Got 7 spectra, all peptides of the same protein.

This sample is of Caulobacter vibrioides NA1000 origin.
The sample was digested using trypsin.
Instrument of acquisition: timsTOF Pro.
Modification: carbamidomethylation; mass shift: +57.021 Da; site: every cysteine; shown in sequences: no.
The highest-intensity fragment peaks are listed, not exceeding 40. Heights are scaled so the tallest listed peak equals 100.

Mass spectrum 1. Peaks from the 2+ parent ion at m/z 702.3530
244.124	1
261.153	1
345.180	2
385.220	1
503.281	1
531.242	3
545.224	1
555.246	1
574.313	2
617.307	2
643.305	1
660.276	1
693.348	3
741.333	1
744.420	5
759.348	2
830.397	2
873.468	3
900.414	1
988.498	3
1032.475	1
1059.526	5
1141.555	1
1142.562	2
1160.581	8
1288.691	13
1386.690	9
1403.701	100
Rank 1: DKTADEVAAELNK (confidence 99%)
Peak assignments: 261.153 [y2]; 503.281 [y4]; 574.313 [y5]; 744.420 [y7]; 873.468 [y8]; 988.498 [y9]; 1059.526 [y10]; 1160.581 [y11]; 1288.691 [y12]; 345.180 [b3]; 531.242 [b5]; 660.276 [b6]; 759.348 [b7]; 830.397 [b8]; 1142.562 [y11-H2O]; 741.333 [b7-H2O]; 693.348 [precursor-H2O++]; 1403.701 [precursor]

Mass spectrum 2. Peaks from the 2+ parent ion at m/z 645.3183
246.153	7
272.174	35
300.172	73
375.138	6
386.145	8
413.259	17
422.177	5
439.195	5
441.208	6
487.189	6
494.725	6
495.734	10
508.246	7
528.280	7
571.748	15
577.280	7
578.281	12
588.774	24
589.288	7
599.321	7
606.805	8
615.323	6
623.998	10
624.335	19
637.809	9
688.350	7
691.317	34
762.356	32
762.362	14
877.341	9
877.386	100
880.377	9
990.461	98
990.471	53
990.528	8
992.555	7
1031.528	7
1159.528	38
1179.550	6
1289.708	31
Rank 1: IWLDANEMAAR (confidence 99%)
Peak assignments: 246.153 [y2]; 577.280 [y5]; 691.317 [y6]; 762.356 [y7]; 877.386 [y8]; 439.195 [y8++]; 990.471 [y9]; 495.734 [y9++]; 588.774 [y10++]; 300.172 [b2]; 413.259 [b3]; 528.280 [b4]; 599.321 [b5]; 1159.528 [y10-NH3]; 272.174 [a2]

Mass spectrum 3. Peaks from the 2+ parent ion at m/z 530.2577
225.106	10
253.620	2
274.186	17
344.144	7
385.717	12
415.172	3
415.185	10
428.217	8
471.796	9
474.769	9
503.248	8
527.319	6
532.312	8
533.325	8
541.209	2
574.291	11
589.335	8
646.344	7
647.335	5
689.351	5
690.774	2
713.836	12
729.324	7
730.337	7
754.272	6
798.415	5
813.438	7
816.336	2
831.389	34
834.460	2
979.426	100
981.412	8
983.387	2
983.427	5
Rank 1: DLDAAANDVR (confidence 99%)
Peak assignments: 274.186 [y2]; 503.248 [y4]; 574.291 [y5]; 831.389 [y8]; 344.144 [b3]; 415.185 [b4]

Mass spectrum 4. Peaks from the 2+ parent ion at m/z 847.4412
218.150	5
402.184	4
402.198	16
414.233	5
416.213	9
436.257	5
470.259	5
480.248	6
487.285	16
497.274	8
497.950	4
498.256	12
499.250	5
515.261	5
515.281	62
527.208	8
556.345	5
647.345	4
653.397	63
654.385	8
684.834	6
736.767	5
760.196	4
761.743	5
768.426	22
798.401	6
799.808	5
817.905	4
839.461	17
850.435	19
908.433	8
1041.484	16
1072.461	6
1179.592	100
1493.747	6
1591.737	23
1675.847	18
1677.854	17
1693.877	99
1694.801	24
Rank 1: VTSNLPDQADPPQIAK (confidence 99%)
Peak assignments: 218.150 [y2]; 556.345 [y5]; 653.397 [y6]; 768.426 [y7]; 839.461 [y8]; 1179.592 [y11]; 1493.747 [y14]; 402.198 [b4]; 515.281 [b5]; 1041.484 [b10]; 497.274 [b5-H2O]; 498.256 [b5-NH3]; 487.285 [a5]; 1693.877 [precursor]; 416.213 [internal TSNL]; 436.257 [internal PPQI]; 527.208 [internal PDQAD]

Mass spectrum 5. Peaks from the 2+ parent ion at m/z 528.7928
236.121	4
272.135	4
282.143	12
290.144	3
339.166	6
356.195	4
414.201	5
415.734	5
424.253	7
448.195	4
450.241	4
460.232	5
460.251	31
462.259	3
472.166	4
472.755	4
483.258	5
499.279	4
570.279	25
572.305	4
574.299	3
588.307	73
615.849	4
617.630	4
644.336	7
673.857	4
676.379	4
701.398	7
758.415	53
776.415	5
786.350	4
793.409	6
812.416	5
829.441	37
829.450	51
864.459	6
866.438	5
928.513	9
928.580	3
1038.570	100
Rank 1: QVAGIQGIDR (confidence 99%)
Peak assignments: 290.144 [y2]; 460.251 [y4]; 588.307 [y5]; 701.398 [y6]; 758.415 [y7]; 829.450 [y8]; 928.513 [y9]; 356.195 [b4]; 272.135 [y2-H2O]; 812.416 [y8-NH3]; 282.143 [b3-NH3]; 339.166 [b4-NH3]; 864.459 [b9-H2O]; 414.201 [internal QGID]

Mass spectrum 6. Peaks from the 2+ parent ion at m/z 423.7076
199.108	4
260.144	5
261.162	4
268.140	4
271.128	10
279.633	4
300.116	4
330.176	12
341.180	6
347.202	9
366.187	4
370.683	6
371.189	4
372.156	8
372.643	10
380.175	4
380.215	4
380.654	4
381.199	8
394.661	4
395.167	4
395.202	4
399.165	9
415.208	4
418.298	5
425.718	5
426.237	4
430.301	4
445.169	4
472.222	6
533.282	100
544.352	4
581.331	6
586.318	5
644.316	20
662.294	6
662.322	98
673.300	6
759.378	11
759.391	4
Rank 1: SPEWTAR (confidence 99%)
Peak assignments: 347.202 [y3]; 533.282 [y4]; 662.322 [y5]; 759.378 [y6]; 330.176 [y3-NH3]; 644.316 [y5-H2O]; 371.189 [y6-H2O++]

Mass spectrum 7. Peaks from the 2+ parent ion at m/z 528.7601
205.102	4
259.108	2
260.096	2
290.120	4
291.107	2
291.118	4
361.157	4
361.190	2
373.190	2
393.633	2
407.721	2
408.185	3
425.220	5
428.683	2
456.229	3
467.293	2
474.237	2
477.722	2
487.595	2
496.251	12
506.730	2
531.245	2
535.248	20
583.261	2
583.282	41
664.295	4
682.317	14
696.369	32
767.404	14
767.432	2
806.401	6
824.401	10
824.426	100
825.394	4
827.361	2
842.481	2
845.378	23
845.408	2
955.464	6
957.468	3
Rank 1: TMGALSASYR (confidence 99%)
Peak assignments: 425.220 [y3]; 496.251 [y4]; 583.282 [y5]; 696.369 [y6]; 767.404 [y7]; 824.426 [y8]; 955.464 [y9]; 290.120 [b3]; 361.157 [b4]; 474.237 [b5]; 408.185 [y3-NH3]; 456.229 [b5-H2O]; 205.102 [a2]; 373.190 [internal MGAL]

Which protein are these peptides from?
Cation/multidrug efflux pump, AcrB family (acrB3, A0A0H3C7I8).

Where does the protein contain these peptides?
QVAGIQGIDR (69-78), DLDAAANDVR (99-108), VTSNLPDQADPPQIAK (114-129), IWLDANEMAAR (185-195), TMGALSASYR (506-515), DKTADEVAAELNK (627-639), SPEWTAR (1022-1028).

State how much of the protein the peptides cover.
77 of 1047 residues; coverage 7%.